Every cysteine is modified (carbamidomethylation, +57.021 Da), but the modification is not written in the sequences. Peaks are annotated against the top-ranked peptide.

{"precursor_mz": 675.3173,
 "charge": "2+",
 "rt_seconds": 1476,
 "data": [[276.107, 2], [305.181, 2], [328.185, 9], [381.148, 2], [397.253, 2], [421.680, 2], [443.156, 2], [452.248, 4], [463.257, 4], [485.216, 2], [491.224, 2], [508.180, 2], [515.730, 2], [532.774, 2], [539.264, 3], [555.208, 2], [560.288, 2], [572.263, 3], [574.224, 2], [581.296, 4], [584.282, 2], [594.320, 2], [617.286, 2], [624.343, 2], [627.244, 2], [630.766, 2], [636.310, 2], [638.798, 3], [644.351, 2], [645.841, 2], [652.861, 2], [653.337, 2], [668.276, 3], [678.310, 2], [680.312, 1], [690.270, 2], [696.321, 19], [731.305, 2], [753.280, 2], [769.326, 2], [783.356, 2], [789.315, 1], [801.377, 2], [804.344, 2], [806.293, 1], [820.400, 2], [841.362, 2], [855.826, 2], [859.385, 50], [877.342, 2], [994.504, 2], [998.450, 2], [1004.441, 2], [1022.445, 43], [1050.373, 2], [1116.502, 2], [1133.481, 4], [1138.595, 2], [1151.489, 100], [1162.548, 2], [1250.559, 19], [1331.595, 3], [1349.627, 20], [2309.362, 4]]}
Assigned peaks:
y3 305.181
y4 452.248
y5 581.296
y6 696.321
y7 859.385
y8 1022.445
y9 1151.489
y10 1250.559
b3 328.185
b6 769.326
b9 1116.502
y6-H2O 678.310
y7-H2O 841.362
y7-NH3^2 421.680
y8-H2O 1004.441
y9-H2O 1133.481
b5-H2O 636.310
parent 1349.627
int. YDEF 555.208
Leading candidate: VVEYYDEFASK
Assignment confidence: 99%
Mods: none | Formula: C63H88N12O21 | Precursor error: +1.0 ppm | Intensity explained: 76% | Backbone bonds with an ion: 9 of 10 | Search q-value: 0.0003 | Order not shown by the fragments: S10-K11

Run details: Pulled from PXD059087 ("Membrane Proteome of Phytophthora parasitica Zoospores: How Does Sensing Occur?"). The sample analysed here came from Phytophthora nicotianae. Sample conditions: material: zoospore cell body membrane fraction; time: zoospore stage; medium: V8 liquid medium, then 2% water agar for 7 days, zoospores released in water; extract: membrane-enriched (Mem-PER), SDS-PAGE gel band in-gel tryptic digest. The digesting enzyme was trypsin. MS/MS acquired on timsTOF Pro.